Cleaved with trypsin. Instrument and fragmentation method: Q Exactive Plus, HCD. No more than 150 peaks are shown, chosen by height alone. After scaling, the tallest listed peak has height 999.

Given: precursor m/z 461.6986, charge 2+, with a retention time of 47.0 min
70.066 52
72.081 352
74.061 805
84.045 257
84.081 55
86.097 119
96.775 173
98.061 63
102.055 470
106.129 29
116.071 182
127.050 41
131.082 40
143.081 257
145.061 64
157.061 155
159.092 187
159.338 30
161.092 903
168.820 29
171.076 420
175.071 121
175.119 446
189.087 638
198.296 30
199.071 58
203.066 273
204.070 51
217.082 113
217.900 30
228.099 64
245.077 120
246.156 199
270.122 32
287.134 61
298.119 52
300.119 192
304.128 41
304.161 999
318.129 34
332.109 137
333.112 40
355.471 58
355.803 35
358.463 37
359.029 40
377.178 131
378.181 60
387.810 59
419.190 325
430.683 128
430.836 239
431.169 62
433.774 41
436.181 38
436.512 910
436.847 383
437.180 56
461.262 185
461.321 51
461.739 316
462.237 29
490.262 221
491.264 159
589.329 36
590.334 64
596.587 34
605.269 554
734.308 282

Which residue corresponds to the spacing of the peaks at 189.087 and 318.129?
A residue mass of 129.043, that of glutamate (E), matches the observed gap of 129.042.

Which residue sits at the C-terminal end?
Arginine (R).

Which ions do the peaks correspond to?
74.061 [a(1)+], 84.045 [E-H2O immonium], 102.055 [E immonium], 159.092 [W immonium], 161.092 [a(2)+], 171.076 [b(2)-H2O+], 175.119 [y(1)+], 189.087 [b(2)+], 199.071 [int. SE-H2O], 217.082 [int. SE], 245.077 [int. DE], 287.134 [y(2)-NH3+], 300.119 [b(3)-H2O+], 304.161 [y(2)+], 318.129 [b(3)+], 419.190 [y(3)+], 605.269 [y(4)+], 734.308 [y(5)+]

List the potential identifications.
1. TSEWDER (high, 99%)
Another precursor seems to contribute: SDEVLSDR/2 at m/z 460.72, with 203.066 [b(2)+], 332.109 [b(3)+], 377.178 [y(3)+], 490.262 [y(4)+], 589.329 [y(5)+]